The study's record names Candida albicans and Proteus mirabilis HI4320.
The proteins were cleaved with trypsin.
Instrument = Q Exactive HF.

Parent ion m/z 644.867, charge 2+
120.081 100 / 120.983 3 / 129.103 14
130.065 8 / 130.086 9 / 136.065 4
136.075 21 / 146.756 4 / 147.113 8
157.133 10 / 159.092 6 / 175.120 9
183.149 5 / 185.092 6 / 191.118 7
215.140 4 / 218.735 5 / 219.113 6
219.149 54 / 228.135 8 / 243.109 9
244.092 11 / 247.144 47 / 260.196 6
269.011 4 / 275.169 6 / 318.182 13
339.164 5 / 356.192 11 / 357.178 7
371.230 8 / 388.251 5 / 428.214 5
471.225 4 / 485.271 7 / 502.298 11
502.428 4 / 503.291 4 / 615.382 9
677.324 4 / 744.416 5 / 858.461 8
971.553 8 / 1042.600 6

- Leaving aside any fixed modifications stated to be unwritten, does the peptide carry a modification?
  No, there is none to report.

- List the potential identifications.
  1. VFALNELNQLK | 99%

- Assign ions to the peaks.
  120.081 is immonium F | 129.103 is y1-H2O | 130.086 is y1-NH3 | 147.113 is y1 | 191.118 is int. FA-CO | 219.113 is int. FA | 219.149 is a2 | 228.135 is int. LN | 243.109 is int. NQ | 244.092 is int. NE | 247.144 is b2 | 260.196 is y2 | 318.182 is b3 | 339.164 is int. LNE-H2O | 356.192 is int. LNQ | 357.178 is int. LNE | 371.230 is y3-NH3 | 388.251 is y3 | 428.214 is int. ALNE | 485.271 is y4-NH3 | 502.298 is y4 | 615.382 is y5 | 744.416 is y6 | 858.461 is y7 | 971.553 is y8 | 1042.600 is y9